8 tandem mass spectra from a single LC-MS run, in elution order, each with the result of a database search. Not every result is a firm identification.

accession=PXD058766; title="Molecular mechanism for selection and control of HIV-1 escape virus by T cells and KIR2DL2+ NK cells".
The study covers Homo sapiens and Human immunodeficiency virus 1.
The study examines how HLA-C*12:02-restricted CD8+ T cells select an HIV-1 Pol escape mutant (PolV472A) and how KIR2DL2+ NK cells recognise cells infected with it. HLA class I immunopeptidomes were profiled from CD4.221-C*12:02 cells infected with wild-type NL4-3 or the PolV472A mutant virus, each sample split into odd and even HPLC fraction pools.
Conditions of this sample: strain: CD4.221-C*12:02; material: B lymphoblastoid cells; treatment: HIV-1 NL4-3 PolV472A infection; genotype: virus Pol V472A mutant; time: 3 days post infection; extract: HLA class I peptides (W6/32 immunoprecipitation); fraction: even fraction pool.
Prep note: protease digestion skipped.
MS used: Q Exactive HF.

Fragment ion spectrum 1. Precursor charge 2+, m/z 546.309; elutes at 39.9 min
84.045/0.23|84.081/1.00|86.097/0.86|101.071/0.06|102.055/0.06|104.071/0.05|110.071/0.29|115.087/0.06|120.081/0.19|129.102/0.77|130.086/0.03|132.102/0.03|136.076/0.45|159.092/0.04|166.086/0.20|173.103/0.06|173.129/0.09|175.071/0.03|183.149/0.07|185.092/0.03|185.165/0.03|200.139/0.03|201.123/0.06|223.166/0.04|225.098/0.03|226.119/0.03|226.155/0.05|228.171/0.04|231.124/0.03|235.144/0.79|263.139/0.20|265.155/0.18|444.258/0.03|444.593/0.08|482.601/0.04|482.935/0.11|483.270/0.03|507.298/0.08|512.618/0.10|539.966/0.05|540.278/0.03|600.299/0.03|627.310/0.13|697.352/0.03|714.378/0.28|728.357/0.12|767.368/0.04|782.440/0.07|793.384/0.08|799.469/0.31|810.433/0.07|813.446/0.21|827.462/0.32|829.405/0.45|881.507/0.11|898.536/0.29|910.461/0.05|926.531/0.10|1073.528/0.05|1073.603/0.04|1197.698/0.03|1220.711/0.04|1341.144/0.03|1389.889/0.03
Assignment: KVKENDIVF
Posterior probability: 0.99
Chemical formula: C50H82N12O15; Source protein: tRNA (guanine(10)-N(2))-methyltransferase TRMT11 (TRMT11, Q7Z4G4); Protein's organism: Homo sapiens; Order taken from the database: K1-V2, K3-D6
Marked peaks: y1 +F 166.086, y2 +V 265.155, b2 +KV 228.171, b6 714.378, b7 +I 827.462, b8 +V 926.531, b6-NH3 697.352, b7-NH3 810.433, a7 799.469, a8 898.536, E-H2O immonium 84.045, K-NH3 immonium 84.081, L/I immonium 86.097, E immonium 102.055, F immonium 120.081
Likely interfering peptide: YVTTSTRTY, charge 2, m/z 546.27; its peaks: b2 263.139, y4 540.278, y5 627.310, y6 728.357, y7 829.405, b8 910.461

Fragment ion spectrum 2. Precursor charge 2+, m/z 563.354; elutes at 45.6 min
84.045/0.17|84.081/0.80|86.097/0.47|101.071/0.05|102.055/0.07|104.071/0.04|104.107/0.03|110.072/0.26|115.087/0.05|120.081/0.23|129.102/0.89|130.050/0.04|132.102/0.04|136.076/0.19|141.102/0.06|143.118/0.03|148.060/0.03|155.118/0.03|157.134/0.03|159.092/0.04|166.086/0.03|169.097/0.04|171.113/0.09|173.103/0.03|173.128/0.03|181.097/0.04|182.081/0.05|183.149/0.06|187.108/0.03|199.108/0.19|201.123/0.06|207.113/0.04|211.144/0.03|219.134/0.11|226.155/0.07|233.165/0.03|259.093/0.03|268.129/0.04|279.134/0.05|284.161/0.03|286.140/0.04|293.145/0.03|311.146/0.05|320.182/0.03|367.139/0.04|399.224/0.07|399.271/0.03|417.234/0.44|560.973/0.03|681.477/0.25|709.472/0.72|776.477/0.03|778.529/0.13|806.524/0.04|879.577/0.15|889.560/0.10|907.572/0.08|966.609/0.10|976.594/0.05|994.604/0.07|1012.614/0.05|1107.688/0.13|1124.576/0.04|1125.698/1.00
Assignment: RIKTPIPTSL
Posterior probability: 0.90
Chemical formula: C51H92N14O14; Source protein: Large ribosomal subunit protein uL14m (MRPL14, Q6P1L8); Protein's organism: Homo sapiens; Order taken from the database: R1-I6
Marked peaks: y1 +L 132.102, y2 +S 219.134, y3 +T 320.182, y4 +P 417.234, b6 709.472, b7 +P 806.524, b8 +T 907.572, b9 +S 994.604, y2-H2O 201.123, y4-H2O 399.224, b8-H2O 889.560, b9-H2O 976.594, a6 681.477, a7 778.529, a8 879.577, a9 966.609, precursor 1125.698, int PTS-H2O 268.129, int PTS 286.140, K-NH3 immonium 84.081, L/I immonium 86.097

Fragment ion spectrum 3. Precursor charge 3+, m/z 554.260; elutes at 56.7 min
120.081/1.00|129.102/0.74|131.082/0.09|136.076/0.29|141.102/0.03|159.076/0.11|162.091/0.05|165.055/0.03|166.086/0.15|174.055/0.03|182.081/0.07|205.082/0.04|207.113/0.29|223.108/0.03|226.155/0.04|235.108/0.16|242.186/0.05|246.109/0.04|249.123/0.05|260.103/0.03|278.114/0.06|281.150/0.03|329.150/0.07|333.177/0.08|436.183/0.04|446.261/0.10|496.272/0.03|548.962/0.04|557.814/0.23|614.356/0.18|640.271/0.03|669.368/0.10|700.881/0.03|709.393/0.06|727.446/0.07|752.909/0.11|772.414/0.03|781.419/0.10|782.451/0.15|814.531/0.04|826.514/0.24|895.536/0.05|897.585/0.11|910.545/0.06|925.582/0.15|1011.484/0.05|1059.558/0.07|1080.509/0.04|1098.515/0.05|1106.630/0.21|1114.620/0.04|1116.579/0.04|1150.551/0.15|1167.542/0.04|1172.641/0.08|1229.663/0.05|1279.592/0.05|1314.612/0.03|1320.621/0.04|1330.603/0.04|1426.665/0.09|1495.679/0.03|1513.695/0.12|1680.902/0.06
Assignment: FSFEGPEKVHSSYF
Posterior probability: 0.99
Chemical formula: C79H105N17O23; Source protein: IQ motif and SEC7 domain-containing protein 1 (IQSEC1, Q6DN90); Protein's organism: Homo sapiens; Order taken from the database: G5-V9, H10-S12
Marked peaks: y1 +F 166.086, y2 +Y 329.150, y5 +HSS 640.271, y10 1150.551, y11 +E 1279.592, y12 +F 1426.665, y13 +S 1513.695, b2 +FS 235.108, b13 1495.679, b12-H2O 1314.612, a2 207.113, F immonium 120.081, Y immonium 136.076

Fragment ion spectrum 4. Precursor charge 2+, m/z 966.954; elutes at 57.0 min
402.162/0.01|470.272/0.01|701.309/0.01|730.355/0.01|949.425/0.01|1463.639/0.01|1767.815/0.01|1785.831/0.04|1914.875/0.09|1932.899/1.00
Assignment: RAIEMERGNFGGSFAGSF
Posterior probability: 0.60
Marked peaks: y14 1463.639, b4 470.272, b6 +ME 730.355, b17 1767.815, precursor 1932.899

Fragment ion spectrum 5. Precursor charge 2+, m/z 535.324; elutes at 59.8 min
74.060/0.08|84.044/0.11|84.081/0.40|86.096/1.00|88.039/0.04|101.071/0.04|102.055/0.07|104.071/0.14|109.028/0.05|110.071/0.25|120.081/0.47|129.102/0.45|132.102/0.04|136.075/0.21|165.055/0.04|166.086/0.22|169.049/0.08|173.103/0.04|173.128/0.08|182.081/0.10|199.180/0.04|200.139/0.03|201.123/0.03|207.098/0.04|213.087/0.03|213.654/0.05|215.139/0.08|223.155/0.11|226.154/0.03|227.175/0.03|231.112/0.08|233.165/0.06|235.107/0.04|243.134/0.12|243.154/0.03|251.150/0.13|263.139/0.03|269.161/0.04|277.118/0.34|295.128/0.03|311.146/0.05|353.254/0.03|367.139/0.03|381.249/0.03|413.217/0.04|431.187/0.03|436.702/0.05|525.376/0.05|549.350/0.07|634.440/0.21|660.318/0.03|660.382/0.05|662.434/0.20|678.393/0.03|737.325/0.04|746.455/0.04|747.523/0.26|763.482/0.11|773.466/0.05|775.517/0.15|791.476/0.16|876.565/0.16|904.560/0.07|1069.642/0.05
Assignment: HIKGLILEF
Posterior probability: 0.99
Chemical formula: C52H84N12O12; Source protein: RNA polymerase II elongation factor ELL3 (ELL3, Q9HB65); Protein's organism: Homo sapiens; Order taken from the database: H1-I2, K3-L5
Marked peaks: y1 +F 166.086, y2 +E 295.128, b2 +HI 251.150, b5 +KGL 549.350, b6 +I 662.434, b7 +L 775.517, b8 +E 904.560, y2-H2O 277.118, a2 223.155, a6 634.440, a7 747.523, a8 876.565, precursor 1069.642, int LI-CO 199.180, int LE-CO 215.139, int LI 227.175, int LE 243.134, E-H2O immonium 84.044, K-NH3 immonium 84.081, L/I immonium 86.096, E immonium 102.055, H immonium 110.071, F immonium 120.081

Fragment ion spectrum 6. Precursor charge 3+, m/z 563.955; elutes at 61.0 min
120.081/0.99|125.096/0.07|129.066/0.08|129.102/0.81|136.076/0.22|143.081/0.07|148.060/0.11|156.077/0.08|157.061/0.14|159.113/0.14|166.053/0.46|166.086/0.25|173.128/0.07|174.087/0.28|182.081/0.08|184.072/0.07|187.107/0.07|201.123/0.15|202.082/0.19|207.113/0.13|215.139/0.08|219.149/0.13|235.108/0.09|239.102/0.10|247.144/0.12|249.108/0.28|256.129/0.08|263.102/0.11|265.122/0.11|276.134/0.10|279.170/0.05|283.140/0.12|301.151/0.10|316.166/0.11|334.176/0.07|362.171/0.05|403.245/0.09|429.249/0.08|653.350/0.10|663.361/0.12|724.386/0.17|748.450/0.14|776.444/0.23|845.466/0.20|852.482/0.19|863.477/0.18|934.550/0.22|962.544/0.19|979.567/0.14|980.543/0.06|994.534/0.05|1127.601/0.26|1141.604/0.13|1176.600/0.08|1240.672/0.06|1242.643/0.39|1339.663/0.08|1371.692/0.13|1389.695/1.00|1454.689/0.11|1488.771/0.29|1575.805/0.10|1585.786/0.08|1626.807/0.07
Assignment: NSVFDFQKAYKLTE
Posterior probability: 0.99
Chemical formula: C78H116N18O24; Source protein: Deoxyribonuclease gamma (DNASE1L3, Q13609); Protein's organism: Homo sapiens; Order taken from the database: Y10-L12
Marked peaks: y1 +E 148.060, y2 +T 249.108, y5 +YKL 653.350, y6 +A 724.386, y7 +K 852.482, y8 +Q 980.543, y9 +F 1127.601, y10 +D 1242.643, y11 +F 1389.695, y12 +V 1488.771, y13 +S 1575.805, b2 +NS 202.082, b3 +V 301.151, y11-H2O 1371.692, b2-H2O 184.072, b3-H2O 283.140, a2 174.087, int SV-CO 159.113, int SV 187.107, int AY-CO 207.113, int LT 215.139, int VF-CO 219.149, int AY 235.108, int VF 247.144, int FD 263.102, int FQ 276.134, int SVF-H2O 316.166, int SVF 334.176, int VFD 362.171, F immonium 120.081, Y immonium 136.076
Likely interfering peptide: RVFPYISVM[+15.9949], charge 2, m/z 564.30; its peaks: y1 166.053, y2 265.122, b3 403.245, b5 663.361, b6 776.444, b7 863.477, b8 962.544

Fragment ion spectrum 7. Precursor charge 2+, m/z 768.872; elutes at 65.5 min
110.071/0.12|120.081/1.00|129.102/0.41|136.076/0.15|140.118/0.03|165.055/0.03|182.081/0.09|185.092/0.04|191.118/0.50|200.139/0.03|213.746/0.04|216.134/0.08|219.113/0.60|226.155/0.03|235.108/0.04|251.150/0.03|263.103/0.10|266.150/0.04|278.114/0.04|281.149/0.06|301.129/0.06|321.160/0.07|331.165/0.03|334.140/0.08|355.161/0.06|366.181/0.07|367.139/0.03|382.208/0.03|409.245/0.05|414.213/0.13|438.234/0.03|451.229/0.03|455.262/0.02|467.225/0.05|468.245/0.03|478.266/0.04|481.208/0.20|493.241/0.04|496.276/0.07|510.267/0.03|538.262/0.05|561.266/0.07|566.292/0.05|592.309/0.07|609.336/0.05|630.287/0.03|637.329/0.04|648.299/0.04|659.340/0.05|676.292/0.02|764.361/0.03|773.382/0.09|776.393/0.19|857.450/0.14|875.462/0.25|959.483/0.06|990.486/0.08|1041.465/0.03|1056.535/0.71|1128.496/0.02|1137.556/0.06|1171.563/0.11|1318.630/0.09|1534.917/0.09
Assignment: FAFDPSVNYSKVY
Posterior probability: 0.99
Chemical formula: C74H101N15O21; Source protein: E3 ubiquitin-protein ligase TRIM22 (TRIM22, Q8IYM9); Protein's organism: Homo sapiens; Order taken from the database: F1-A2, S6-V7
Marked peaks: y1 +Y 182.081, y2 +V 281.149, y3 +K 409.245, y4 +S 496.276, y5 +Y 659.340, y6 +N 773.382, y8 +SV 959.483, y9 +P 1056.535, y10 +D 1171.563, y11 +F 1318.630, b2 +FA 219.113, b3 +F 366.181, b4 +D 481.208, b7 +PSV 764.361, b9 +NY 1041.465, b10 +S 1128.496, y4-H2O 478.266, a2 191.118, int PS 185.092, int SK 216.134, int FD-CO 235.108, int FD 263.103, int NY 278.114, int AFD 334.140, int NYSK 493.241, int PSVNY 561.266, int PSVNYS 648.299, F immonium 120.081, Y immonium 136.076

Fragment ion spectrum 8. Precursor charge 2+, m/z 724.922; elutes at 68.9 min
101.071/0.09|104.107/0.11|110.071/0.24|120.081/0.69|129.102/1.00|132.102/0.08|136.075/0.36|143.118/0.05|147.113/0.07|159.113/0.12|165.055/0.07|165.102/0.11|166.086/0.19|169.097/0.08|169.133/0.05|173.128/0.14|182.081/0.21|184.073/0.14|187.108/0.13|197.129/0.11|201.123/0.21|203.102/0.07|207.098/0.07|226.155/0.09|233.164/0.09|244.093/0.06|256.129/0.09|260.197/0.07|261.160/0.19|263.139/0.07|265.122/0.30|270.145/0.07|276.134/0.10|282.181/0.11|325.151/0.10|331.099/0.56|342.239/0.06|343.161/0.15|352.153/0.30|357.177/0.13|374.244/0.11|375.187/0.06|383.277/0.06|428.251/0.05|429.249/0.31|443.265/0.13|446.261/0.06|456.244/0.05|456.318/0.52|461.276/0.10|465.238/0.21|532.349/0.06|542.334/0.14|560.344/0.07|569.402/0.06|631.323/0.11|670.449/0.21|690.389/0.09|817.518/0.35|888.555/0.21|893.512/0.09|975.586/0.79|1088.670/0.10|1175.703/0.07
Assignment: VSSSISAFTLPVIK
Posterior probability: 0.99
Chemical formula: C67H113N15O20; Source protein: Transmembrane protein 200A (TMEM200A, Q86VY9); Protein's organism: Homo sapiens; Order taken from the database: V1-S2, P11-V12
Marked peaks: y1 +K 147.113, y2 +I 260.197, y4 +PV 456.318, y5 +L 569.402, y6 +T 670.449, y7 +F 817.518, y8 +A 888.555, y9 +S 975.586, y10 +I 1088.670, y11 +S 1175.703, b2 +VS 187.108, y1-H2O 129.102, y3-NH3 342.239, b2-H2O 169.097, b3-H2O 256.129, b4-H2O 343.161, b5-H2O 456.244, a2 159.113, int SSSI 375.187, F immonium 120.081